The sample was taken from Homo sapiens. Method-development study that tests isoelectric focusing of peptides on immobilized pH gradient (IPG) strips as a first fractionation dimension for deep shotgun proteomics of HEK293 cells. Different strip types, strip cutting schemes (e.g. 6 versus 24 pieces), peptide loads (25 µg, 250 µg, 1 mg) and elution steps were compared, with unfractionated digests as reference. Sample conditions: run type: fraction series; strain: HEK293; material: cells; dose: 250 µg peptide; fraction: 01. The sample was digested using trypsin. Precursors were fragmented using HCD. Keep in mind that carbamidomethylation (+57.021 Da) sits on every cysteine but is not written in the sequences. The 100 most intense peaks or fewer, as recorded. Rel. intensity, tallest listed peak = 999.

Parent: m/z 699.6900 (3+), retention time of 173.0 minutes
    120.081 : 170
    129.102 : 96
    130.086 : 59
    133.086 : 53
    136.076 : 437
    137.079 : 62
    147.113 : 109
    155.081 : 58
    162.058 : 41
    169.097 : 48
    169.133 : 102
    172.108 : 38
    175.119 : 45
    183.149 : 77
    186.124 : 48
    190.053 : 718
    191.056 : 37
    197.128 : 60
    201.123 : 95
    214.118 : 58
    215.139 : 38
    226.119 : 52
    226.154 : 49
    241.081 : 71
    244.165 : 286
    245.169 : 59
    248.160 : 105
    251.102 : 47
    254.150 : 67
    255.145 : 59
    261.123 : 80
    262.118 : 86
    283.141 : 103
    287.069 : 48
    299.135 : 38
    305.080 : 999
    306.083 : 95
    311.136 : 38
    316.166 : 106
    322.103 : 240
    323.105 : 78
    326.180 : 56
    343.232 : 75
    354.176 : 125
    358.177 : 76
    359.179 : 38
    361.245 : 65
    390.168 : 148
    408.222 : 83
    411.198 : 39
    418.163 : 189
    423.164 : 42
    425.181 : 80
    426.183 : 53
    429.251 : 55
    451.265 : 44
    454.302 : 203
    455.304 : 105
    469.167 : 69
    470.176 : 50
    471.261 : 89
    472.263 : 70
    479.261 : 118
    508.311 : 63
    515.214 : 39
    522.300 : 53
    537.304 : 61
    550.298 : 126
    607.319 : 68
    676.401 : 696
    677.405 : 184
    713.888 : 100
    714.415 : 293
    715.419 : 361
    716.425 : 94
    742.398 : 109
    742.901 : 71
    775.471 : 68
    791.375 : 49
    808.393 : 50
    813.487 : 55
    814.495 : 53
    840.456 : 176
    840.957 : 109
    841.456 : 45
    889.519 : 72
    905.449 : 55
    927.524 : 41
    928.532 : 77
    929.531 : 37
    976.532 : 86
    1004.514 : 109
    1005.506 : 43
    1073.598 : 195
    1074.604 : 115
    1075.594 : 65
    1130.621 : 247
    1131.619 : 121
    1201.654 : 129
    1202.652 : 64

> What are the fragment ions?
| m/z | ion |
|---|---|
| 147.113 | y_1 +K |
| 248.160 | y_2 +T |
| 361.245 | y_3 +L |
| 508.311 | y_4 +F |
| 676.401 | y_6 +PA |
| 775.471 | y_7 +V |
| 889.519 | y_8 +N |
| 1073.598 | y_10 +PS |
| 537.304 | y_10++ |
| 1130.621 | y_11 +G |
| 1201.654 | y_12 +A |
| 713.888 | y_15++ +PGA |
| 742.398 | y_16++ +G |
| 840.456 | y_18++ +PV |
| 190.053 | b_1 +(ac)-M(ox) |
| 305.080 | b_2 +D |
| 418.163 | b_3 +L |
| 515.214 | b_4 +P |
| 129.102 | y_1-H2O |
| 130.086 | y_1-NH3 |
| 343.232 | y_3-H2O |
| 241.081 | b_2-CH4SO |
| 287.069 | b_2-H2O |
| 162.058 | a_1 |
| 390.168 | a_3 |
| 155.081 | GP internal |
| 169.097 | PA internal |
| 169.133 | PV-CO internal |
| 186.124 | NV-CO internal |
| 197.128 | PV internal |
| 214.118 | NV internal |
| 215.139 | LT internal |
| 226.119 | PGA internal |
| 254.150 | PVG internal |
| 283.141 | GPGA internal |
| 299.135 | PSN internal |
| 316.166 | PAF internal |
| 354.176 | PGAAG internal |
| 408.222 | PVGPG internal |
| 429.251 | PAFL internal |
| 479.261 | PVGPGA internal |
| 120.081 | imm(F) |
| 191.056 | b_1 iso1 |
| 306.083 | b_2 iso1 |
| 677.405 | y_6 iso1 |
| 742.901 | y_16++ iso1 |
| 840.957 | y_18++ iso1 |
| 841.456 | y_18++ iso2 |
| 1074.604 | y_10 iso1 |
| 1131.619 | y_11 iso1 |
| 1202.652 | y_12 iso1 |

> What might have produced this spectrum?
1) (ac)-M(ox)DLPVGPGAAGPSNVPAFLTK (0.99)

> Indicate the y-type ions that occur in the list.
y1, y2, y3, y4, y6, y7, y8, y10, y11, y12, y15, y16 and y18.

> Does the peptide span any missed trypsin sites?
There are none.

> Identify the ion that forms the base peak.
m/z 305.080 is due to b_2, that is, the first 2 residues (MD), charge 1+.

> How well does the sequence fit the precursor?
Calculated m/z 699.6944 implies an error of -6.2 ppm.